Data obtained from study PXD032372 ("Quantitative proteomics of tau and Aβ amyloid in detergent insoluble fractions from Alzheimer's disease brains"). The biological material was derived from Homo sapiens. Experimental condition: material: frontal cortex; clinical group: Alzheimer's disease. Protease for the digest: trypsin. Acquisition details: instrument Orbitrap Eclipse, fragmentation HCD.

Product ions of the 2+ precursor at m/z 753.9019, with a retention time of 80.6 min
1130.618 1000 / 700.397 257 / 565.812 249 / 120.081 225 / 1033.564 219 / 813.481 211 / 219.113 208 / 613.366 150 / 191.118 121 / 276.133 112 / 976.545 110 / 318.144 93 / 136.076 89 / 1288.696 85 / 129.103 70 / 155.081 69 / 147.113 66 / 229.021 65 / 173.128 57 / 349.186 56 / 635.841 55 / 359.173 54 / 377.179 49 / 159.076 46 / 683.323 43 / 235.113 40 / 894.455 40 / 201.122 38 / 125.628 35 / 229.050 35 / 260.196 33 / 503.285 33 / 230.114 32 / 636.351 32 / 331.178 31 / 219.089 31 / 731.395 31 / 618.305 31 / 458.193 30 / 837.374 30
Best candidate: FAGTPGYLSPEVLR (confident)
Precursor mass error: +0.9 ppm; Explained intensity: 84%; Bonds covered: 8 of 13; Stretches of unproven order: F1-A2, P10-R14
Fragment assignments: Imm-F = 120.081; Imm-Y = 136.076; int. PG = 155.081; int. GT = 159.076; int. LS-CO = 173.128; a2 = 191.118; int. LS = 201.122; b2 = 219.113; int. AGT = 230.114; b3 = 276.133; int. PGY = 318.144; a4 = 349.186; b4-H2O = 359.173; b4 = 377.179; y10++ = 565.812; y5 = 613.366; y12-H2O++ = 635.841; y6 = 700.397; y7 = 813.481; y8 = 976.545; y9 = 1033.564; y10 = 1130.618; y12 = 1288.696